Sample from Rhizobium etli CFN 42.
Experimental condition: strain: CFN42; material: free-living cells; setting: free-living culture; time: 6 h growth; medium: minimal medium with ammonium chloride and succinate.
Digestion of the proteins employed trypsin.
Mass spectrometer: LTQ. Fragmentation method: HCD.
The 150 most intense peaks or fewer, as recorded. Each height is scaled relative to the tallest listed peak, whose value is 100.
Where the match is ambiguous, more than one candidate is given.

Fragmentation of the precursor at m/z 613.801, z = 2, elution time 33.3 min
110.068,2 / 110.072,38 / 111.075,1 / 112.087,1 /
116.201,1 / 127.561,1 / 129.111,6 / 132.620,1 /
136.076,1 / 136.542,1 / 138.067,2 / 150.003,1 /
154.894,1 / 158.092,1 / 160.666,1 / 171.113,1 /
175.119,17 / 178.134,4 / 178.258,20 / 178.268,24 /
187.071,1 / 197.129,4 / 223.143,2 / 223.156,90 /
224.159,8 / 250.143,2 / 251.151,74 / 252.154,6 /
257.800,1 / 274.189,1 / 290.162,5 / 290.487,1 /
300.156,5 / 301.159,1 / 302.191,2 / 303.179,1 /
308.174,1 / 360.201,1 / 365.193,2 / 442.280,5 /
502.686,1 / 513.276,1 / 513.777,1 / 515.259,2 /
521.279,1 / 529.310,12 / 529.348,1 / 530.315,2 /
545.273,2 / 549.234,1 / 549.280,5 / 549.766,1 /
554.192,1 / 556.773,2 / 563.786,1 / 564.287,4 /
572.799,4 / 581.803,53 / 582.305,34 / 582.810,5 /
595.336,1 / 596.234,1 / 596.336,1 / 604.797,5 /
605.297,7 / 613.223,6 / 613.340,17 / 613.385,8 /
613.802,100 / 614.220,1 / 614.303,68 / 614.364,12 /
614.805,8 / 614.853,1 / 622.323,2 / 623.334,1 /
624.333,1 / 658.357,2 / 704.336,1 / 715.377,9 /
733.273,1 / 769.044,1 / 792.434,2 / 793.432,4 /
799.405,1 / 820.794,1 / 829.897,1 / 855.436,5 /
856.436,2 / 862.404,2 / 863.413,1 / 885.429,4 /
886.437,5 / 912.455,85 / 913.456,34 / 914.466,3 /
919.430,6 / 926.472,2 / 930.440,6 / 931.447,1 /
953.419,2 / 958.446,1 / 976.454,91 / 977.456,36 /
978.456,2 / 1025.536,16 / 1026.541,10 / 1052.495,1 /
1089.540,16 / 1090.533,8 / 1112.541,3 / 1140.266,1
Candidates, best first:
- HIGGM[Oxidation]GESPAVR (99%)
Mods: oxidation on M5 | From protein: Hemagglutinin protein (RHE_CH00555, Q2KCR3) | Protein positions: 255-266 | Measured neutral mass: 1225.587 Da
Peak assignments: imm(H) at 110.072; imm(H) 13C at 111.075; imm(R-NH3) at 112.087; y1-NH3 at 158.092; internal-IG at 171.113; y1 at 175.119; internal-GE at 187.071; a2 at 223.156; a2 13C at 224.159; b2 at 251.151; b2 13C at 252.154; y2 at 274.189; b3-H2O at 290.162; b3 at 308.174; b4 at 365.193; y4 at 442.280; y11-CH4SO^2 at 513.276; y11-CH4SO^2 13C at 513.777; y5 at 529.310; y5 13C at 530.315; y11^2 at 545.273; prec-CH4SO^2 at 581.803; prec-CH4SO^2 13C at 582.305; prec-CH4SO^2 13C2 at 582.810; prec-H2O^2 at 604.797; prec-NH3^2 at 605.297; prec^2 at 613.802; prec^2 13C at 614.303; prec^2 13C2 at 614.805; y6 at 658.357; y7 at 715.377; y9-CH4SO at 855.436; y9-CH4SO 13C at 856.436; y8 at 862.404; y8 13C at 863.413; y10-CH4SO at 912.455; y10-CH4SO 13C at 913.456; y10-CH4SO 13C2 at 914.466; y9 at 919.430; b10 at 953.419; y10-H2O at 958.446; y10 at 976.454; y10 13C at 977.456; y10 13C2 at 978.456; y11-CH4SO at 1025.536; y11-CH4SO 13C at 1026.541; b11 at 1052.495; y11 at 1089.540